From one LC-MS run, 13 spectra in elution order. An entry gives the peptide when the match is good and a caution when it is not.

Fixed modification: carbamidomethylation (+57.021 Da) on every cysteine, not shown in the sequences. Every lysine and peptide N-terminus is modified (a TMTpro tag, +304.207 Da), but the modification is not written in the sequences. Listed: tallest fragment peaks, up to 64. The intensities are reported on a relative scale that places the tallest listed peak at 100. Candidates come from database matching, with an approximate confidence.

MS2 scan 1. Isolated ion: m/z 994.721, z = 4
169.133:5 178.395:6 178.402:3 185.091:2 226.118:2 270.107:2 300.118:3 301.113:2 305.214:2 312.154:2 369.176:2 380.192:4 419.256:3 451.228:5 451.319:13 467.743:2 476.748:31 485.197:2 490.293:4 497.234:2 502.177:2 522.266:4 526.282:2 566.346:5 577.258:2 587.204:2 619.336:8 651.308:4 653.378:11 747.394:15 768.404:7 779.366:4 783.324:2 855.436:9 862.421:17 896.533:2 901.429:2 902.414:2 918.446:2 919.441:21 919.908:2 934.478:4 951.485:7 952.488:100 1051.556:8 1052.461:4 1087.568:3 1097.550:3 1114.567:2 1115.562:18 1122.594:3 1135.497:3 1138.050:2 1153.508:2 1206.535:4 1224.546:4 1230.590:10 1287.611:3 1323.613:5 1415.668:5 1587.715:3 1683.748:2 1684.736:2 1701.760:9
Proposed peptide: NAEQN(+0.98)GPVDGQGDNPGPQAAEQGTDTAVPSDSDK
Assignment confidence: confident
Mods: deamidation on N5
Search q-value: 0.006
Protein: Heat shock 70 kDa protein 4 (HSPA4, P34932)
Order taken from the database: P7-V8, G12-D13, P15-T26
Fragment matches: 451.319 y1, 566.346 y2, 653.378 y3, 768.404 y4, 855.436 y5, 952.488 y6, 476.748 y6++, 1051.556 y7, 526.282 y7++, 1122.594 y8, 1138.050 y20++, 419.256 b1, 490.293 b2, 619.336 b3, 747.394 b4, 862.421 b5, 919.441 b6, 1115.562 b8, 1230.590 b9, 1287.611 b10, 1415.668 b11, 1587.715 b13, 1701.760 b14, 934.478 y6-H2O, 467.743 y6-H2O++, 901.429 b6-H2O, 902.414 b6-NH3, 1097.550 b8-H2O, 1683.748 b14-H2O, 1684.736 b14-NH3, 1087.568 a8, 185.091 int(PS), 226.118 int(PQ), 270.107 int(N(+0.98)GP), 300.118 int(PSD), 301.113 int(QN(+0.98)G), 312.154 int(PVD), 369.176 int(N(+0.98)GPV), 380.192 int(PGPQ), 451.228 int(PGPQA), 497.234 int(PVDGQ), 502.177 int(PSDSD), 522.266 int(PGPQAA), 305.214 whole tag

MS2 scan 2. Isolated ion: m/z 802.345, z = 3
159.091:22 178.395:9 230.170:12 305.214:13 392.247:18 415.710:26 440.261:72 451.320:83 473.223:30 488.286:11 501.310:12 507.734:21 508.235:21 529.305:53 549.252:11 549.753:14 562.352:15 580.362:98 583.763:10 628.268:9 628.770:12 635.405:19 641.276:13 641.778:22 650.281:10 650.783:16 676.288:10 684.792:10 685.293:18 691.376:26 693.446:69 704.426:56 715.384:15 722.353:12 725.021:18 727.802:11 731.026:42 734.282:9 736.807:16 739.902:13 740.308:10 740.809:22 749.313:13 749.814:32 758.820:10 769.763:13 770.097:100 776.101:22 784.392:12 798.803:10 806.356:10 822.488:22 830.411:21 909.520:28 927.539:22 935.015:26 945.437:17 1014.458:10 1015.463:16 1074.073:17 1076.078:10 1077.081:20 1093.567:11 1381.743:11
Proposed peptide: SHWDDS(+79.97)TS(+79.97)DSELEK with an M+1 precursor
Assignment confidence: fairly confident
Not ruled out: SHWDDS(+79.97)T(+79.97)SDSELEK with an M+1 precursor (doubtful)
Too few site-determining ions to place the modification firmly.
Mods: phosphorylation on S6 and phosphorylation on S8
Protein: Microtubule-associated protein 1A (MAP1A, P78559)
Order taken from the database: S6-D9
Fragment matches (top candidate): 451.320 y1, 580.362 y2, 693.446 y3, 822.488 y4, 909.520 y5, 392.247 b1, 529.305 b2, 715.384 b3, 830.411 b4, 415.710 b4++, 945.437 b5, 473.223 b5++, 562.352 y2-H2O, 1093.567 y7-H3PO4, 1014.458 b6-H3PO4, 507.734 b6-H3PO4++, 501.310 a2, 159.091 Imm-W, 305.214 whole tag, 508.235 b6-H3PO4++ M+1, 1015.463 b6-H3PO4 M+1

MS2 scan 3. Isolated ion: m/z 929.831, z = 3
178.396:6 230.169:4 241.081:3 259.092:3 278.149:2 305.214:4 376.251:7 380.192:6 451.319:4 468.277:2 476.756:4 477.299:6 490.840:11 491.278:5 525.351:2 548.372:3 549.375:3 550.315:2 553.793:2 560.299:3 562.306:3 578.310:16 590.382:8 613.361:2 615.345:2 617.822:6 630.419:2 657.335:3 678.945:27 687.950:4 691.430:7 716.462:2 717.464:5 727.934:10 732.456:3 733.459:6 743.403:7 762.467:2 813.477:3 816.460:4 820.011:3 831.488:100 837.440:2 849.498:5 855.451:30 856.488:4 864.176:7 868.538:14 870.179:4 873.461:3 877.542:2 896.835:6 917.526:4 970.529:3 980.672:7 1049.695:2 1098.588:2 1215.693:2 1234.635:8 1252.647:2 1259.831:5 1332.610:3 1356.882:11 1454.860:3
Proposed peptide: GESPPT(+79.97)PPGQPPIS(+79.97)PKK with an M+1 precursor
Assignment confidence: confident
Mods: phosphorylation on T6 and phosphorylation on S14
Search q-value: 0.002
Protein: Phosphatidylinositol 3,4,5-trisphosphate 5-phosphatase 1 (INPP5D, Q92835)
Order taken from the database: G1-E2, P4-T6, P7-Q10, P11-S14, P15-K16
Fragment matches: 451.319 y1, 980.672 y3, 490.840 y3++, 1454.860 y7, 727.934 y7++, 917.526 y11++, 491.278 b2, 578.310 b3, 1332.610 b10, 1049.695 y4-H3PO4, 525.351 y4-H3PO4++, 1259.831 y6-H3PO4, 630.419 y6-H3PO4++, 1356.882 y7-H3PO4, 678.945 y7-H3PO4++, 820.011 y10-H3PO4++, 868.538 y11-H3PO4++, 560.299 b3-H2O, 855.451 b6-H3PO4, 1234.635 b10-H3PO4, 550.315 a3, 896.835 prec-H3PO4+++, 380.192 int(PPGQ), 305.214 whole tag

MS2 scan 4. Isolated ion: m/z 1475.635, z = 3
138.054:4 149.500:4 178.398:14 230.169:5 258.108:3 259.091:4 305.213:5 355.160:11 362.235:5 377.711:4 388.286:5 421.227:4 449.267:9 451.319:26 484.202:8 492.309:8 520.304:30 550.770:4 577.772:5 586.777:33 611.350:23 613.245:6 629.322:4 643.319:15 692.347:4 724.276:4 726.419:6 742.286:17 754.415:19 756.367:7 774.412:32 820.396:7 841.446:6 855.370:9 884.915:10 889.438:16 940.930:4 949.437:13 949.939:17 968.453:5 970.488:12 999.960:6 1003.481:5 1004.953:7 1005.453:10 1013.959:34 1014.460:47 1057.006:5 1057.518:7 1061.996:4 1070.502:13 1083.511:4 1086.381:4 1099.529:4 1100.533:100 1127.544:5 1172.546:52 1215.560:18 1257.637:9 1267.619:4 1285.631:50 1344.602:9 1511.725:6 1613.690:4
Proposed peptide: GSAPHSESDLPEQEEEILGS(+79.97)DDDEQEDPNDYCK with an M+2 precursor
Assignment confidence: fairly confident
Mods: phosphorylation on S20
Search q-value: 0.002
Protein: SRSF protein kinase 1 (SRPK1, Q96SB4)
Order taken from the database: P4-H5, P11-E12, L18-Q25
Fragment matches: 451.319 y1, 611.350 y2, 774.412 y3, 889.438 y4, 1003.481 y5, 1100.533 y6, 550.770 y6++, 1215.560 y7, 1344.602 y8, 362.235 b1, 449.267 b2, 520.304 b3, 754.415 b5, 377.711 b5++, 841.446 b6, 421.227 b6++, 970.488 b7, 1057.518 b8, 1172.546 b9, 586.777 b9++, 1285.631 b10, 643.319 b10++, 1511.725 b12, 756.367 b12++, 820.396 b13++, 884.915 b14++, 949.437 b15++, 1013.959 b16++, 1070.502 b17++, 1083.511 y6-NH3, 577.772 b9-H2O++, 1267.619 b10-H2O, 940.930 b15-NH3++, 1004.953 b16-H2O++, 1005.453 b16-NH3++, 1061.996 b17-NH3++, 492.309 a3, 726.419 a5, 1257.637 a10, 258.108 int(EQ), 259.091 int(EE), 355.160 int(PEQ), 484.202 int(PEQE), 613.245 int(PEQEE), 742.286 int(PEQEEE), 305.213 whole tag, 949.939 b15++ M+1, 1014.460 b16++ M+1

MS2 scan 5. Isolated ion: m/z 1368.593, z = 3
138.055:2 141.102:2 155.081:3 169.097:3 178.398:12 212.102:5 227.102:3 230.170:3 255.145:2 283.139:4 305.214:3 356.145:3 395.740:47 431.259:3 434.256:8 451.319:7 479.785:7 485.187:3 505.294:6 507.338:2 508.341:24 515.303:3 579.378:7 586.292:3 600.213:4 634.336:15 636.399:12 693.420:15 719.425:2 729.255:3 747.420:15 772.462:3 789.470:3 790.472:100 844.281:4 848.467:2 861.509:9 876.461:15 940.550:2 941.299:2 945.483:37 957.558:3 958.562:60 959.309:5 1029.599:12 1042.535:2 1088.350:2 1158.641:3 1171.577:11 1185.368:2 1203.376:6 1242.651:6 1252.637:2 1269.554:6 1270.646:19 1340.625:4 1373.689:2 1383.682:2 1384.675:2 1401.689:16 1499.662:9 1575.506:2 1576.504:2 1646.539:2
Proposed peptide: EAELES(+79.97)PEVMPEEEDEDDEDGGEEAPAPGGAGK with an M+1 precursor
Assignment confidence: confident
Mods: phosphorylation on S6
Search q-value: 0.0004
Protein: SURP and G-patch domain-containing protein 2 (SUGP2, Q8IX01)
Order taken from the database: S6-E8, V9-M10, P11-E23
Fragment matches: 451.319 y1, 508.341 y2, 579.378 y3, 636.399 y4, 693.420 y5, 790.472 y6, 395.740 y6++, 861.509 y7, 431.259 y7++, 958.562 y8, 479.785 y8++, 1029.599 y9, 515.303 y9++, 1158.641 y10, 434.256 b1, 505.294 b2, 634.336 b3, 747.420 b4, 876.461 b5, 1269.554 b8, 1499.662 b10, 945.483 b6-H3PO4, 1042.535 b7-H3PO4, 1171.577 b8-H3PO4, 1270.646 b9-H3PO4, 1401.689 b10-H3PO4, 719.425 a4, 848.467 a5, 141.102 int(AP-CO), 155.081 int(PG), 169.097 int(AP), 212.102 int(PGG), 227.102 int(PE), 283.139 int(APGG), 356.145 int(PEE), 485.187 int(PEEE), 600.213 int(PEEED), 729.255 int(PEEEDE), 305.214 whole tag

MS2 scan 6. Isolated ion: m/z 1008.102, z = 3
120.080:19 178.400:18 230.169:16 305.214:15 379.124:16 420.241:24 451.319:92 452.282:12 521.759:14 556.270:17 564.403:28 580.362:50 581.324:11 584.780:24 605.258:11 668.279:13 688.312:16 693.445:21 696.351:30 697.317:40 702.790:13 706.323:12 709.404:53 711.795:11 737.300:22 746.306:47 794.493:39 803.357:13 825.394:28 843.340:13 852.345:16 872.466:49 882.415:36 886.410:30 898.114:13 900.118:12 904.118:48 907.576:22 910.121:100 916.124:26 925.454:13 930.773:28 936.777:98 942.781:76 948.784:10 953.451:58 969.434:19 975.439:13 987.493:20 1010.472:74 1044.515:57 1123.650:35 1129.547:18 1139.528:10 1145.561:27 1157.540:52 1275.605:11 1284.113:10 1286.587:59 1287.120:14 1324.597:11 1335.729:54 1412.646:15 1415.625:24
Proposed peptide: DTYSDRS(+79.97)GS(+79.97)SS(+79.97)PDSEITELK
Assignment confidence: fairly confident
Not ruled out: DTYSDRS(+79.97)GSS(+79.97)S(+79.97)PDSEITELK (doubtful)
Too few site-determining ions to place the modification firmly.
Mods: phosphorylation on S7, phosphorylation on S9 and phosphorylation on S11
Protein: CTP synthase 1 (CTPS1, P17812)
Order taken from the database: T2-D5, G8-S11, P12-D13, S14-E15
Fragment matches (top candidate): 451.319 y1, 564.403 y2, 693.445 y3, 794.493 y4, 907.576 y5, 1123.650 y7, 1335.729 y9, 420.241 b1, 886.410 b5, 521.759 b6++, 605.258 b7++, 556.270 b7-H3PO4++, 584.780 b8-H3PO4++, 668.279 b9-H3PO4++, 711.795 b10-H3PO4++, 975.439 prec-H3PO4+++, 305.214 whole tag

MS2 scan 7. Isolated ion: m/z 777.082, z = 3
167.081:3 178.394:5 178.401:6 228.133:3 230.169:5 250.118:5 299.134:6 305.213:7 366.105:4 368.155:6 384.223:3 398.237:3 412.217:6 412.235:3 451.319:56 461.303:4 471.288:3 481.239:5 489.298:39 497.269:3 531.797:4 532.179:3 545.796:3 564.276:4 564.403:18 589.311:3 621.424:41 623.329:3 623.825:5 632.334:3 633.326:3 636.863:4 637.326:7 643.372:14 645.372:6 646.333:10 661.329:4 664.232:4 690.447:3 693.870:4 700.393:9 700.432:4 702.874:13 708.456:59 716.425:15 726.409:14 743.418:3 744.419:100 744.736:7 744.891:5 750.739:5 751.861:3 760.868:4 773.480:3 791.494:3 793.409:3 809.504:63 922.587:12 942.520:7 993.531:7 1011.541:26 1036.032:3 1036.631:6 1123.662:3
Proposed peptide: PSPGTPTS(+79.97)PSNLTSGLK
Assignment confidence: confident
Mods: phosphorylation on S8
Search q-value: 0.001
Protein: Regulation of nuclear pre-mRNA domain-containing protein 2 (RPRD2, Q5VT52)
Order taken from the database: P1-S2, P3-G4, S8-P9
Fragment matches: 451.319 y1, 564.403 y2, 621.424 y3, 708.456 y4, 809.504 y5, 922.587 y6, 1036.631 y7, 1123.662 y8, 744.891 y11++, 793.409 y12++, 489.298 b2, 643.372 b4, 744.419 b5, 942.520 b7, 690.447 y4-H2O, 791.494 y5-H2O, 645.372 y10-H3PO4++, 471.288 b2-H2O, 726.409 b5-H2O, 1011.541 b8-H3PO4, 461.303 a2, 716.425 a5, 228.133 int(NL), 299.134 int(PSN), 366.105 int(PTS(+79.97)), 412.217 int(PSNL), 664.232 int(PTS(+79.97)PSN), 305.213 whole tag

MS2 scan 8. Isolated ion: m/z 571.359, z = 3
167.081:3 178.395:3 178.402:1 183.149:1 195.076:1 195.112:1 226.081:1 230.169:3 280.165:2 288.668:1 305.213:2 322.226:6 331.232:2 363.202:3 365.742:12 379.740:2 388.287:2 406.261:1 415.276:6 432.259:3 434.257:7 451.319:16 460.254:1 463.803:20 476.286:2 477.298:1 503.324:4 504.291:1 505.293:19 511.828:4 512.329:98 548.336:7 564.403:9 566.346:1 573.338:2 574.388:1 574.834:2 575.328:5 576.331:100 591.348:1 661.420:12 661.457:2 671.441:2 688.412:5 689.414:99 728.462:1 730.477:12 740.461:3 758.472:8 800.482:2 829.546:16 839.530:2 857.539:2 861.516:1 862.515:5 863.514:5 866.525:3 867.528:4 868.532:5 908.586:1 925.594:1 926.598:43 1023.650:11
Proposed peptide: EAALPPVS(-18.01)PLK
Assignment confidence: fairly confident
Mods: dehydration on S8
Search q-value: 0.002
Protein: Eukaryotic translation initiation factor 4 gamma 1 (EIF4G1, Q04637)
Order taken from the database: none
Fragment matches: 451.319 y1, 564.403 y2, 661.457 y3, 331.232 y3++, 730.477 y4, 365.742 y4++, 829.546 y5, 415.276 y5++, 926.598 y6, 463.803 y6++, 1023.650 y7, 512.329 y7++, 434.257 b1, 505.293 b2, 576.331 b3, 689.414 b4, 908.586 y6-H2O, 503.324 y7-H2O++, 406.261 a1, 477.298 a2, 548.336 a3, 661.420 a4, 167.081 int(S(-18.01)P), 195.112 int(PP), 280.165 int(S(-18.01)PL), 363.202 int(PPVS(-18.01)), 460.254 int(PPVS(-18.01)P), 476.286 int(PVS(-18.01)PL), 573.338 int(PPVS(-18.01)PL), 305.213 whole tag

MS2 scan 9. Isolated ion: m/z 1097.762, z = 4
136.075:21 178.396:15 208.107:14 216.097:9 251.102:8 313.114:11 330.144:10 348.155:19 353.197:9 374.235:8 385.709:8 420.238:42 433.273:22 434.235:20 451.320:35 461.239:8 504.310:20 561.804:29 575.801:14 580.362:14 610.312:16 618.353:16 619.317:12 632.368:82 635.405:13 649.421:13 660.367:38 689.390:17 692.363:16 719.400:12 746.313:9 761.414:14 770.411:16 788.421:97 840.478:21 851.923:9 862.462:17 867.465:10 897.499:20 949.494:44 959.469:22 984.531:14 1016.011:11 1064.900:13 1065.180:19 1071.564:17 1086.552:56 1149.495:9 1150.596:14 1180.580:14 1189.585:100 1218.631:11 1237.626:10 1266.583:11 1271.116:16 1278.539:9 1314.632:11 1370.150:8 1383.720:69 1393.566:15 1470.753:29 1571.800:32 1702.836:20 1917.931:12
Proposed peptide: QAQSS(+79.97)PPWSYDQSYPSYLSQMTSPSIHSTTPLSSTR with an M+1 precursor
Assignment confidence: confident
Mods: phosphorylation on S5
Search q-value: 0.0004
Protein: Runt-related transcription factor 2 (RUNX2, Q13950)
Order taken from the database: S5-W8, S9-Q12, P15-Y17, S19-Q20, P24-I26, P31-R36
Fragment matches: 660.367 y6, 761.414 y7, 862.462 y8, 949.494 y9, 1086.552 y10, 1383.720 y13, 692.363 y13++, 1470.753 y14, 1571.800 y15, 1702.836 y16, 851.923 y16++, 1917.931 y18, 959.469 y18++, 1016.011 y19++, 1189.585 y22++, 1271.116 y23++, 1314.632 y24++, 433.273 b1, 504.310 b2, 632.368 b3, 719.400 b4, 1266.583 b8, 1180.580 y22-H2O++, 1370.150 y25-NH3++, 788.421 b5-H3PO4, 216.097 int(QS), 251.102 int(SY), 330.144 int(SYP-H2O), 348.155 int(SYP), 461.239 int(PSYL), 746.313 int(PPWSYD), 136.075 Imm-Y

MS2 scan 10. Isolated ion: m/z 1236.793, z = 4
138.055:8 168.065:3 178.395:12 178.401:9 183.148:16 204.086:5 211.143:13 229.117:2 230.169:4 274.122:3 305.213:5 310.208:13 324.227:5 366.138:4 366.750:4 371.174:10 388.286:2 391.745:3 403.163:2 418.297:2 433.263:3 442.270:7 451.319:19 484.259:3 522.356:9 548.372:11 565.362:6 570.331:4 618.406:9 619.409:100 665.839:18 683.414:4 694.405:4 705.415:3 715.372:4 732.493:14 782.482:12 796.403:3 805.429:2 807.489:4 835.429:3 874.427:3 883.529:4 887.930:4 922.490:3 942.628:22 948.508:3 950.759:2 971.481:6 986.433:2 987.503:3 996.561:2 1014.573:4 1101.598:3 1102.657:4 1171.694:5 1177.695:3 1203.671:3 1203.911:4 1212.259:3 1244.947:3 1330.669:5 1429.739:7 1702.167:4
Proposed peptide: HQIVTMSNDVSEEES(+79.97)EEEEEDS(+79.97)DEEEVELCPILPAK with an M+1 precursor
Assignment confidence: leaning
Not ruled out: HQIVTMSNDVS(+79.97)EEES(+79.97)EEEEEDSDEEEVELCPILPAK with an M+1 precursor (doubtful); HQIVTMSNDVS(+79.97)EEESEEEEEDS(+79.97)DEEEVELCPILPAK with an M+1 precursor (doubtful)
Too few site-determining ions to place the modification firmly.
Protein: Nucleoplasmin-3 (NPM3, O75607)
Fragment matches (top candidate): 451.319 y1, 522.356 y2, 619.409 y3, 310.208 y3++, 732.493 y4, 366.750 y4++, 942.628 y6, 1102.657 y7, 442.270 b1, 570.331 b2, 683.414 b3, 782.482 b4, 391.745 b4++, 883.529 b5, 1014.573 b6, 1101.598 b7, 1330.669 b9, 665.839 b9++, 1429.739 b10, 715.372 b10++, 887.930 b13++, 433.263 b5-H2O++, 996.561 b6-H2O, 183.148 int(PI-CO), 211.143 int(PI), 229.117 int(EV), 274.122 int(LC), 324.227 int(PIL), 371.174 int(LCP), 403.163 int(ELC), 484.259 int(LCPI), 305.213 whole tag

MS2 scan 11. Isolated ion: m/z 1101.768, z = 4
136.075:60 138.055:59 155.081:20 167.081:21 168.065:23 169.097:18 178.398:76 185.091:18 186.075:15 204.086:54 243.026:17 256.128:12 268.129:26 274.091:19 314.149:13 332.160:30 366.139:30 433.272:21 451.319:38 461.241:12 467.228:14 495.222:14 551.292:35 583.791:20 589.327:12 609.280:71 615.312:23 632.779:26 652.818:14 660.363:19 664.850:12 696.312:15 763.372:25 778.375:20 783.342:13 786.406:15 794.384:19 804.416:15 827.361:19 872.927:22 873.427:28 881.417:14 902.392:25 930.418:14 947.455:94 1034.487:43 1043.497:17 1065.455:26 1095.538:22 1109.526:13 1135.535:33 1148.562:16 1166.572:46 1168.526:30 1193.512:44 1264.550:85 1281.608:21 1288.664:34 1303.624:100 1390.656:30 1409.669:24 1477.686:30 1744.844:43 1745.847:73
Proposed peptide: QS(+79.97)SASGYQAPSTPSFPVSPAYYPGLSSPATSPSPDSAAFR with an M+2 precursor
Assignment confidence: tentative
Not ruled out: QSS(+79.97)ASGYQAPSTPSFPVSPAYYPGLSSPATSPSPDSAAFR with an M+2 precursor (doubtful)
Too few site-determining ions to place the modification firmly.
Protein: Tensin-1 (TNS1, Q9HBL0)
Fragment matches (top candidate): 551.292 y5, 763.372 y7, 947.455 y9, 1034.487 y10, 1135.535 y11, 1303.624 y13, 1390.656 y14, 1477.686 y15, 1744.844 y18, 872.927 y18++, 433.272 b1, 902.392 b6, 1065.455 b7, 1193.512 b8, 1264.550 b9, 589.327 b3-H3PO4, 660.363 b4-H3PO4, 827.361 b5-H2O, 804.416 b6-H3PO4, 1095.538 b8-H3PO4, 1166.572 b9-H3PO4, 155.081 int(PG), 167.081 int(PS-H2O), 169.097 int(AP), 185.091 int(PS), 256.128 int(APS), 314.149 int(PSF-H2O), 332.160 int(PSF), 495.222 int(PAYY), 615.312 int(PSFPVS), 136.075 Imm-Y, 873.427 y18++ M+1, 1745.847 y18 M+1

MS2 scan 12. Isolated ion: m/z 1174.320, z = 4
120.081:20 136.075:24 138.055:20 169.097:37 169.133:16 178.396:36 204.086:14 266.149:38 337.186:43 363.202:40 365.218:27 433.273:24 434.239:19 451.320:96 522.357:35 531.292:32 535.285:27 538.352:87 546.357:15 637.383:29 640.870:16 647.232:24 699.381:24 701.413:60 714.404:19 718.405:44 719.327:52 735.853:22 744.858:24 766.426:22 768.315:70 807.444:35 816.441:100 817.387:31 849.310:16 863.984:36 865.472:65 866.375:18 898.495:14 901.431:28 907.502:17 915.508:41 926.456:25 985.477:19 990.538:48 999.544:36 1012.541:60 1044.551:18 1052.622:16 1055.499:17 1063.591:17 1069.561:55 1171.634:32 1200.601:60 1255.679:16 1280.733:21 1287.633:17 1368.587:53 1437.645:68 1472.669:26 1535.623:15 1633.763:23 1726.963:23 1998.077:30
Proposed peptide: KAEDLDFWLSTT(+79.97)PPPAPAPAPAPVPST(+79.97)DECEDAK with an M+1 precursor
Assignment confidence: doubtful
Not ruled out: KAEDLDFWLSTT(+79.97)PPPAPAPAPAPVPS(+79.97)TDECEDAK with an M+1 precursor (doubtful); KAEDLDFWLST(+79.97)TPPPAPAPAPAPVPST(+79.97)DECEDAK with an M+1 precursor (doubtful); KAEDLDFWLS(+79.97)TTPPPAPAPAPAPVPST(+79.97)DECEDAK with an M+1 precursor (doubtful)
Too few site-determining ions to place the modification firmly.
Protein: Isoform 2 of AP-3 complex subunit delta-1 (AP3D1, O14617-2)
Fragment matches (top candidate): 451.320 y1, 522.357 y2, 637.383 y3, 766.426 y4, 926.456 y5, 1055.499 y6, 1535.623 y10, 768.315 y10++, 866.375 y12++, 1052.622 b4, 1280.733 b6, 640.870 b6++, 714.404 b7++, 807.444 b8++, 1726.963 b9, 863.984 b9++, 907.502 b10++, 1437.645 y10-H3PO4, 719.327 y10-H3PO4++, 817.387 y12-H3PO4++, 901.431 y14-H3PO4++, 985.477 y16-H3PO4++, 898.495 b10-H2O++, 1998.077 b12-H3PO4, 999.544 b12-H3PO4++, 266.149 int(PPA), 337.186 int(PAPA), 363.202 int(PPPA), 365.218 int(PAPV), 434.239 int(PPAPA), 531.292 int(PPPAPA), 120.081 Imm-F

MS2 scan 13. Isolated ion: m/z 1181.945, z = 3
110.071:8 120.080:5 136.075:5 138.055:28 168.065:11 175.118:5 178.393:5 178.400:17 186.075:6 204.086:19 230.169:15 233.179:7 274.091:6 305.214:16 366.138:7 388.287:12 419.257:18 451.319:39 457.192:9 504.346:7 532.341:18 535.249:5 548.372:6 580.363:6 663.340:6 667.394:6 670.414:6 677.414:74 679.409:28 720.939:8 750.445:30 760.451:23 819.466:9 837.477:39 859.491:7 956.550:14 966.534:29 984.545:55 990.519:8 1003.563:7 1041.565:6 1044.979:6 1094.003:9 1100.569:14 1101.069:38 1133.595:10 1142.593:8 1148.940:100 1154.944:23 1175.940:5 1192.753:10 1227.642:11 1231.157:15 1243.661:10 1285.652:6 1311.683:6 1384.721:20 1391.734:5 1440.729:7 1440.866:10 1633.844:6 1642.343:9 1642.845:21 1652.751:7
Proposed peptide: NLFASFPTEESSINYTFKT(+79.97)PEK with an M+1 precursor
Assignment confidence: confident
Mods: phosphorylation on T19
Protein: E3 SUMO-protein ligase RanBP2 (RANBP2, P49792)
Order taken from the database: P7-E9, S11-T19
Fragment matches: 451.319 y1, 580.363 y2, 677.414 y3, 419.257 b1, 532.341 b2, 679.409 b3, 750.445 b4, 837.477 b5, 984.545 b6, 1311.683 b9, 1440.729 b10, 760.451 y4-H3PO4, 1192.753 y5-H3PO4, 670.414 y6-H3PO4++, 1440.866 y7-H3PO4, 720.939 y7-H3PO4++, 859.491 y9-H3PO4++, 1231.157 y16-H3PO4++, 819.466 b5-H2O, 966.534 b6-H2O, 1384.721 b19-H3PO4++, 504.346 a2, 956.550 a6, 1175.940 prec-NH3+++, 457.192 int(PTEE), 120.080 Imm-F, 136.075 Imm-Y, 305.214 whole tag

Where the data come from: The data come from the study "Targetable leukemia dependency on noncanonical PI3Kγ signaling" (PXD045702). Sample organism: Homo sapiens. Urea lysis, reduction/alkylation, LysC/trypsin digestion, TMTpro-18plex labelling, Fe-NTA phosphopeptide enrichment (mini-phos), StageTip desalting; nanoLC on Accucore C18 column, Orbitrap Fusion Lumos with FAIMSpro, high-resolution MS2. The peptides come from proteins digested with trypsin. Which instrument and fragmentation? Orbitrap Fusion Lumos and HCD.